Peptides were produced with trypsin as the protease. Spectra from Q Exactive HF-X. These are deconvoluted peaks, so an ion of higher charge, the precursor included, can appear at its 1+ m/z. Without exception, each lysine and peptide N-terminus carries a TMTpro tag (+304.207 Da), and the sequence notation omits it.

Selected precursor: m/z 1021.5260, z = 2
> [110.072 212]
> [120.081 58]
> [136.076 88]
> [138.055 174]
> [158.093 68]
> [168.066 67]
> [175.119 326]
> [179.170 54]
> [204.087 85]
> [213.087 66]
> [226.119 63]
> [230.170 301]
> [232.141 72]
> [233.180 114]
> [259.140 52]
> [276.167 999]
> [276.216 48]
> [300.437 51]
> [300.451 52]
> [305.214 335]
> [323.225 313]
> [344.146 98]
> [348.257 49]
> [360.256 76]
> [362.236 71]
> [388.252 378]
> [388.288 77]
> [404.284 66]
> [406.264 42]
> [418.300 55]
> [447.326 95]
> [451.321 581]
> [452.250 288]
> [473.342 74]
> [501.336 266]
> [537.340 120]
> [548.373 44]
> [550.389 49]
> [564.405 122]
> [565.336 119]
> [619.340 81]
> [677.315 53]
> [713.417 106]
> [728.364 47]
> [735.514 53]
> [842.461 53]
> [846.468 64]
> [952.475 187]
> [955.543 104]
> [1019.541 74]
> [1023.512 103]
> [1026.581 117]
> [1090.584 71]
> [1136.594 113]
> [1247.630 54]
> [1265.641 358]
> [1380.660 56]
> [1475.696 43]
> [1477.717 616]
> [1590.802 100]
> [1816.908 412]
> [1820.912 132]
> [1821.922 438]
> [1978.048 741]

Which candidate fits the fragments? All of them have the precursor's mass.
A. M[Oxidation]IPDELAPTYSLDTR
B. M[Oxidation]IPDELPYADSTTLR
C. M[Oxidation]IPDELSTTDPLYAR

Answer: A (M[Oxidation]IPDELAPTYSLDTR). b and y ions matched: 13 for A, 10 for B and 10 for C.

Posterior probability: 99%
What each peak is:
ion	m/z
y1	175.119
y2	276.167
y8	952.475
y9	1023.512
y10	1136.594
y11	1265.641
y12	1380.660
y13	1477.717
y14	1590.802
b1	452.250
b2	565.336
b6	1019.541
b7	1090.584
y1-NH3	158.093
y2-NH3	259.140
y11-H2O	1247.630
b2-CH4SO	501.336
b4-CH4SO	713.417
b5-CH4SO	842.461
b6-CH4SO	955.543
b7-CH4SO	1026.581
a2	537.340
internal PTYSLD	677.315
immonium Y	136.076
whole tag	305.214